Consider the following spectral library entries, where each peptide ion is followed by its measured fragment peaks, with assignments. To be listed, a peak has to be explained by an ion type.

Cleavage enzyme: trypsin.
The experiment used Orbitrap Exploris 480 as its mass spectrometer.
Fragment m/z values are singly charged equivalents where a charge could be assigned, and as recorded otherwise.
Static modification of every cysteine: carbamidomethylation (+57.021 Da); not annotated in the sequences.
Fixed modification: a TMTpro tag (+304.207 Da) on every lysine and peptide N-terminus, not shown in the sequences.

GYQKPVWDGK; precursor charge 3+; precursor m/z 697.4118
305.213/43% "cleaved tag", 451.320/12% "y1", 508.340/66% "y2"
623.365/23% "y3", 653.356/24% "b3", 809.444/39% "y4"
1005.567/100% "y6", 1085.655/47% "b4", 1281.780/37% "b6"
How sure: 0.99